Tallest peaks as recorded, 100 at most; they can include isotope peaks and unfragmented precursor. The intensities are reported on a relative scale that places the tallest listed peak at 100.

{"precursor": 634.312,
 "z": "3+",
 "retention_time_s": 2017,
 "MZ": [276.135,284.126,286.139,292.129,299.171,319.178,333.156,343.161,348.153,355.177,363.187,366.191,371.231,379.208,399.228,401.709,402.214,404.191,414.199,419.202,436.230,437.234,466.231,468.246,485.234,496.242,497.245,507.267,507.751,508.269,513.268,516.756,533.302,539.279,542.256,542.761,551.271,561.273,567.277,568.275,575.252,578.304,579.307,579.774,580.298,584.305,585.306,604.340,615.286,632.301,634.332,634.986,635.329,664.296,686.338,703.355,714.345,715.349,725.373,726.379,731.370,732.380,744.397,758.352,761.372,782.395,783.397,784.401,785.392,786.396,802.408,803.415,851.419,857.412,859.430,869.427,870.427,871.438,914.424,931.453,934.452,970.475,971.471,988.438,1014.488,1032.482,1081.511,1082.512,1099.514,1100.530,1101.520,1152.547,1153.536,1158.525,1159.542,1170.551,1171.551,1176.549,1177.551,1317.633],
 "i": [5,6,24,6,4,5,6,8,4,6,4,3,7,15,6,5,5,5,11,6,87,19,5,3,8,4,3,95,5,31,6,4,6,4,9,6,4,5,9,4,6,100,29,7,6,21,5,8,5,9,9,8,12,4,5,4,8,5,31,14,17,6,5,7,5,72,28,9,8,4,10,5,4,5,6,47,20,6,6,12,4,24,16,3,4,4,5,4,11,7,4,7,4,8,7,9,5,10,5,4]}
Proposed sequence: VADLNAFAETSGFAAGFGR
Reliability: almost certain
Mods: none
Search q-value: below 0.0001
Protein: exoribonuclease II (MXAN_0024, Q1DGB6)
Position in protein: 411-429
Protein's organism: Myxococcus xanthus
Neutral mass: 1899.914 Da
Residues the ladder does not order: V1-D3, F17-R19
Assigned peaks:
276.135 → internal GFA
286.139 → b3
292.129 → internal SGF
299.171 → internal LNA
333.156 → internal NAF
343.161 → internal DLN
348.153 → internal FAE
363.187 → y7²⁺
371.231 → a4
379.208 → y3
399.228 → b4
404.191 → internal NAFA
414.199 → internal ADLN
419.202 → y4-NH3
436.230 → y4
437.234 → y4 isotope
496.242 → b5-NH3
507.267 → y5
508.269 → y5 isotope
513.268 → b5
561.273 → y6-NH3
567.277 → b6-NH3
568.275 → b6-NH3 isotope
578.304 → y6
579.307 → y6 isotope
584.305 → b6
585.306 → b6 isotope
714.345 → b7-NH3
715.349 → b7-NH3 isotope
725.373 → y7
726.379 → y7 isotope
731.370 → b7
732.380 → b7 isotope
782.395 → y8
783.397 → y8 isotope
784.401 → y8 2nd isotope
785.392 → b8-NH3
786.396 → b8-NH3 isotope
802.408 → b8
803.415 → b8 isotope
851.419 → y9-H2O
869.427 → y9
870.427 → y9 isotope
871.438 → y9 2nd isotope
914.424 → b9-NH3
931.453 → b9
970.475 → y10
971.471 → y10 isotope
1014.488 → b10-H2O
1081.511 → y11-H2O
1082.512 → y11-H2O isotope
1099.514 → y11
1101.520 → b11-H2O
1152.547 → y12-H2O
1153.536 → y12-NH3
1170.551 → y12
1171.551 → y12 isotope
1176.549 → b12
1177.551 → b12 isotope
1317.633 → y13

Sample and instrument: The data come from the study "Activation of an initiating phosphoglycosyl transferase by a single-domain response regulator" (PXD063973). The sample is from Myxococcus xanthus DK 1622. Sample conditions: strain: DK1622 background; material: cells. enzyme=trypsin. Acquisition details: instrument Orbitrap Exploris 480, fragmentation HCD.